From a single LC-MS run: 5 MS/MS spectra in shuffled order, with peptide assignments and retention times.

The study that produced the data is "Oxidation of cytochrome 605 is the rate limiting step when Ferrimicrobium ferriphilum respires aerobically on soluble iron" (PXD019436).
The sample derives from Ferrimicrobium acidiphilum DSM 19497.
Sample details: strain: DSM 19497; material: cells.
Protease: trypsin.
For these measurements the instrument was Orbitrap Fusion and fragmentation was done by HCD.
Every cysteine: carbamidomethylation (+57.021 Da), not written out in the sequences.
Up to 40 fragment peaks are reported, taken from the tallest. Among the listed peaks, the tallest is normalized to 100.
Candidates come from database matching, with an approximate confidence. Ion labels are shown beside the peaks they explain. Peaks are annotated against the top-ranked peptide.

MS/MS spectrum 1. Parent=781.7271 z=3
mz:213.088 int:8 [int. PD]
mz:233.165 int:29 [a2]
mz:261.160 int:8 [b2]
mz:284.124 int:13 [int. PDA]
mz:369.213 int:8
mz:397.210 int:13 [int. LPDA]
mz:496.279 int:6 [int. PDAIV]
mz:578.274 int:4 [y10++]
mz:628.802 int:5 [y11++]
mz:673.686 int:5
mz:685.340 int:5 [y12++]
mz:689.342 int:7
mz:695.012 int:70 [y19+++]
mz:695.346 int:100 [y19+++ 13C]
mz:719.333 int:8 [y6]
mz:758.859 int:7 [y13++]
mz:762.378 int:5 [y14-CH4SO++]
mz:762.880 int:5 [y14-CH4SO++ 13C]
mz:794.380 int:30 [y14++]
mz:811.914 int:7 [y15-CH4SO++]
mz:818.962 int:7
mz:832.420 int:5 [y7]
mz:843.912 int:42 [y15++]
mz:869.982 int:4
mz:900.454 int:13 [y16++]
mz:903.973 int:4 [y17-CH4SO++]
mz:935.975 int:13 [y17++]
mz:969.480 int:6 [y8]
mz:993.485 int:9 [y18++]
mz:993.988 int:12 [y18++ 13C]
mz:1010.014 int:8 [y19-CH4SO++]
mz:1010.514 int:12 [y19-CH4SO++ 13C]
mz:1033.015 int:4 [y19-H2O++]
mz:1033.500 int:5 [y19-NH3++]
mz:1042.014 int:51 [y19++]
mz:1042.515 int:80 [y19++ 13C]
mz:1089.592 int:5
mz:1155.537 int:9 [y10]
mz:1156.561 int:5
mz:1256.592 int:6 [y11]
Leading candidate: FLPDAIVAM(+15.99)LTGEHINVSEDR (confidence 99%)
RT: 42.4 min

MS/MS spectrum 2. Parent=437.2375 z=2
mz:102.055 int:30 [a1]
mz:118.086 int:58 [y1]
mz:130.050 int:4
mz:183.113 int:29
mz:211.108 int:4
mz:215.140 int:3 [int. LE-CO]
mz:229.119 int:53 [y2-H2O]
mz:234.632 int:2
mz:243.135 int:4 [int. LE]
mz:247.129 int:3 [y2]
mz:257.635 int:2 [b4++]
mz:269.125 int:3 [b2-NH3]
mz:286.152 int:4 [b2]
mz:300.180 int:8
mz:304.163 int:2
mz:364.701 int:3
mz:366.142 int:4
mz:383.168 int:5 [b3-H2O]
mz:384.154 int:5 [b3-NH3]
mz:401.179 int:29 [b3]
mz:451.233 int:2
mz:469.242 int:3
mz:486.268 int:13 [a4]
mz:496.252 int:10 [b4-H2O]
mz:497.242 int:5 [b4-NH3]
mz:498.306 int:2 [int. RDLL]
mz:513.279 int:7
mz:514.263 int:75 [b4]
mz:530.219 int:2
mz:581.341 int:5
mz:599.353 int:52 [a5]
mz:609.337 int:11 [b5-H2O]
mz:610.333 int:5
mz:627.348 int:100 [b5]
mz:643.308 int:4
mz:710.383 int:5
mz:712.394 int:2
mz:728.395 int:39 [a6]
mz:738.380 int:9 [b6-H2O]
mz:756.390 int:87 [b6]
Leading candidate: ERDLLEV (confidence 99%)
RT: 34.4 min

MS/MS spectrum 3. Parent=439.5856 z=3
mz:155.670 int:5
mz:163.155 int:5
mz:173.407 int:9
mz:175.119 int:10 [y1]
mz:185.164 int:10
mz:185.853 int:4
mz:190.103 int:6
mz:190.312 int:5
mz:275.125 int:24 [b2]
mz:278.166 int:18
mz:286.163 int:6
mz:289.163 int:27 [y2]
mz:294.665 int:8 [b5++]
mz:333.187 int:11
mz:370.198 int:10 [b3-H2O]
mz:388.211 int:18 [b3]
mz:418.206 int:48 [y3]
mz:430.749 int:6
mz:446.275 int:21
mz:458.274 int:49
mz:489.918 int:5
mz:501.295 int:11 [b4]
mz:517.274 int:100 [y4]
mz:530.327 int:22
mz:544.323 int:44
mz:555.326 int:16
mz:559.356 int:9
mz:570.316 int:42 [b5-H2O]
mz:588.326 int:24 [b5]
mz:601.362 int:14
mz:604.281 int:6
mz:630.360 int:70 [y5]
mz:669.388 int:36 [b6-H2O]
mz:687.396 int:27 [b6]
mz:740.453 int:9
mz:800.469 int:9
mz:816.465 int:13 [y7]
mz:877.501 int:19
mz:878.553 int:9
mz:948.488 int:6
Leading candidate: HHILSVLVENR (confidence 99%)
RT: 30.4 min

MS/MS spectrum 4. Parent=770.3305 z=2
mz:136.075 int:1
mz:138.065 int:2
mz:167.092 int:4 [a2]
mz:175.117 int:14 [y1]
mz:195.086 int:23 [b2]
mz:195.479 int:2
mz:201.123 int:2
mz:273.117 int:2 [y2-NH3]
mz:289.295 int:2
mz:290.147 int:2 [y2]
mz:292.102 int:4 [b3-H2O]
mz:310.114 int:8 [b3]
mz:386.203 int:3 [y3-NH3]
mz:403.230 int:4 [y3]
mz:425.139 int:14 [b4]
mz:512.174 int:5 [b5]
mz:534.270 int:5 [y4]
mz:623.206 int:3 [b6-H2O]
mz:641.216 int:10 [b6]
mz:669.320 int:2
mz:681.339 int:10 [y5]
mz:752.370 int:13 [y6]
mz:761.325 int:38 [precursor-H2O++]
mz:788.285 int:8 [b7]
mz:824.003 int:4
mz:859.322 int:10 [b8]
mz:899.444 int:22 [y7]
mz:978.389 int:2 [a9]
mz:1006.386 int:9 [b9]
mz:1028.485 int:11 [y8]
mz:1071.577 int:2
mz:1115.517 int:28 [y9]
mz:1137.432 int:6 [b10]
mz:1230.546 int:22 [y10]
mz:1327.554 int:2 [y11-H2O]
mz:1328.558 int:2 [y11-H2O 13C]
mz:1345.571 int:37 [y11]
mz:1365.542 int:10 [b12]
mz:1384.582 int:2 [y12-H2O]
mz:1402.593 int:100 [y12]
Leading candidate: HGDDSEFAFMLDR (confidence 99%)
RT: 35.1 min

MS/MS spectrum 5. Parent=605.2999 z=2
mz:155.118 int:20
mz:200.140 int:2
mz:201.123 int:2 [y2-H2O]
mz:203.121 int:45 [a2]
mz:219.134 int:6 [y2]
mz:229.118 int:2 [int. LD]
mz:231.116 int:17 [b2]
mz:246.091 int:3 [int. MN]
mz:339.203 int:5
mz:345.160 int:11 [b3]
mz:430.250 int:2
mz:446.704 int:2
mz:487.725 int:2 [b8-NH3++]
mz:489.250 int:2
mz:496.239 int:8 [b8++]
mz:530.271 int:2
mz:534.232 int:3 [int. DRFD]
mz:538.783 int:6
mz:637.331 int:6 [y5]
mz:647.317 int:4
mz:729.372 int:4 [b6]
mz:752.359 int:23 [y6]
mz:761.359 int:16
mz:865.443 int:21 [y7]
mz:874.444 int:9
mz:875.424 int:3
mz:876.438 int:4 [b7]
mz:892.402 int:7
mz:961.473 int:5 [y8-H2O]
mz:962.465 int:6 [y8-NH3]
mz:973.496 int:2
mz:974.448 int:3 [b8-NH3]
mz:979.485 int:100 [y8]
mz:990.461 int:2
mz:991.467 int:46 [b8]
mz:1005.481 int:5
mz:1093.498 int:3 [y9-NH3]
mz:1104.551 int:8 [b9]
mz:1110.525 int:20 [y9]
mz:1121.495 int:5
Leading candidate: VMNLDRFDLS (confidence 99%)
RT: 34.2 min